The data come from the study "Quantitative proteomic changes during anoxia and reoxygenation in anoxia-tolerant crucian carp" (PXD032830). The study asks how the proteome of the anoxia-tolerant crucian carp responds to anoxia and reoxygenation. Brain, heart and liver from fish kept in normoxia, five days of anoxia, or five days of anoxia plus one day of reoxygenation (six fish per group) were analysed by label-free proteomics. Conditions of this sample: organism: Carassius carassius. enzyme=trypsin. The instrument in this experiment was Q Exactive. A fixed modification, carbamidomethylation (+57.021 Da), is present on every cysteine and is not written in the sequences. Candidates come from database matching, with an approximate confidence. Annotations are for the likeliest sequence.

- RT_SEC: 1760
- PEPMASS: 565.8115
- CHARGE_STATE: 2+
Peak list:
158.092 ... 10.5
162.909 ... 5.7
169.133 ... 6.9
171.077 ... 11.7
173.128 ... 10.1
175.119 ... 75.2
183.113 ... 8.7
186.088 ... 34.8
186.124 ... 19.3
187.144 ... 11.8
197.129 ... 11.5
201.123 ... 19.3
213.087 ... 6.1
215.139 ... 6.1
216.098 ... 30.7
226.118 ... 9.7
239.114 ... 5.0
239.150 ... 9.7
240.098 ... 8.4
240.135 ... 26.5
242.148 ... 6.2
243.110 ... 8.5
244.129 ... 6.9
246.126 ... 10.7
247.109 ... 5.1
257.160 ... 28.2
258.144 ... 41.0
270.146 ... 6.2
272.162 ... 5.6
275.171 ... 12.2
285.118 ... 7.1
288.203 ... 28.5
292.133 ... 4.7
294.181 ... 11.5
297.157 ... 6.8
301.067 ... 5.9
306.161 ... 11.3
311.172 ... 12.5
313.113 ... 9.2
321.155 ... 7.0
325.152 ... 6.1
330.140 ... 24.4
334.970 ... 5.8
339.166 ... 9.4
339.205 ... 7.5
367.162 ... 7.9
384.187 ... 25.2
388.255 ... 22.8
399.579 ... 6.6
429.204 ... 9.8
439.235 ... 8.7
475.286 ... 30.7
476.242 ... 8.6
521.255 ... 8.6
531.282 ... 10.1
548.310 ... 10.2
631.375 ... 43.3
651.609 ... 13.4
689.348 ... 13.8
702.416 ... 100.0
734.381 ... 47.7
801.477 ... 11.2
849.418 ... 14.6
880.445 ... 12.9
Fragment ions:
b3 216.098
internal GVS-H2O 226.118
internal GAN 243.110
internal GVS 244.129
y2-H2O 257.160
y2-NH3 258.144
y2 275.171
b4-NH3 313.113
b4 330.140
y3 388.255
b5 429.204
y4 475.286
y6 631.375
y7 702.416
y8 801.477
Potential peptides:
1. SGANVAGVSLQK [0.99]
Precursor mass error: -0.6 ppm
Explained intensity: 38%
Cleavages seen: 7 of 11
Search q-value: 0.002
Precursor neutral mass: 1129.608 Da
Termini: one end was not made by the enzyme
Order not shown by the fragments: S1-A3, G7-V8, Q11-K12